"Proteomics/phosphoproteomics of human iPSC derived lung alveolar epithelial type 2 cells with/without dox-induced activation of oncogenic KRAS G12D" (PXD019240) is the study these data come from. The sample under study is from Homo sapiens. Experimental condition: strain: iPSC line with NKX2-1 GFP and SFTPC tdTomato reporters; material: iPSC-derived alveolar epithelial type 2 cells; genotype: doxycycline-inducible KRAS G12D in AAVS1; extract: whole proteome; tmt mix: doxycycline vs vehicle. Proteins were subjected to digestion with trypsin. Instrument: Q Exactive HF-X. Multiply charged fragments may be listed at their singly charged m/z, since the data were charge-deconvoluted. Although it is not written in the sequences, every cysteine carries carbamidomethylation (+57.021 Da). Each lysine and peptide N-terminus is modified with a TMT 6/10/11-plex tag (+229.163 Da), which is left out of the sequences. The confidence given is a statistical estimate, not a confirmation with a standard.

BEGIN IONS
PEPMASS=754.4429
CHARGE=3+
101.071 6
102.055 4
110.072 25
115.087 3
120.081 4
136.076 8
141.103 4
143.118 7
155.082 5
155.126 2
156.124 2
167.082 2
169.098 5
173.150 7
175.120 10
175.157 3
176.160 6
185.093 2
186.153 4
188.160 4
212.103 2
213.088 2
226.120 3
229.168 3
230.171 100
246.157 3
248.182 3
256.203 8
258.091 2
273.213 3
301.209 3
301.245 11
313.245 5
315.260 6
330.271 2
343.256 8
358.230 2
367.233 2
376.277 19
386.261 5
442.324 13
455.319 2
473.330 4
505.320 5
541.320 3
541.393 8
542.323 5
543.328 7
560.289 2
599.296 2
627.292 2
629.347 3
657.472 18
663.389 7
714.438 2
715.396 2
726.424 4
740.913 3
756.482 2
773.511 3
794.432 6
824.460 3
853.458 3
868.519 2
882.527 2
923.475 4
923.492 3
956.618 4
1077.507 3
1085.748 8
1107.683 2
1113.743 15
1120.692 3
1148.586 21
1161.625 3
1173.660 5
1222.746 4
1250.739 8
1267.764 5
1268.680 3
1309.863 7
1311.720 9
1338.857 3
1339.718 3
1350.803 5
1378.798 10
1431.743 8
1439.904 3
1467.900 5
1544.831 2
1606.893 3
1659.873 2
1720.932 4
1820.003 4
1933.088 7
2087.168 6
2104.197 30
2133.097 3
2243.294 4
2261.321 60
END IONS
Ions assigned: 101.071 -> imm. Q | 102.055 -> imm. E | 230.171 -> whole tag | 301.245 -> a1 | 376.277 -> y1 | 442.324 -> b2 | 505.320 -> y2 | 541.393 -> b3 | 663.389 -> y4 | 756.482 -> b5 | 794.432 -> y5 | 923.475 -> y6 | 1085.748 -> a6 | 1113.743 -> b6 | 1148.586 -> y8 | 1338.857 -> b8 | 1439.904 -> a9 | 1467.900 -> b9 | 1606.893 -> y10 | 1720.932 -> y11 | 1820.003 -> y12 | 1933.088 -> y13 | 2261.321 -> precursor
Candidate: VLVNTKPQEMGTEK
Estimated probability: 0.99
Mods: only the fixed ones | Matched intensity: 46% | Cleavages seen: 11 of 13 | Measured neutral mass: 2260.307 Da | Order taken from the database: P7-Q8, G11-T12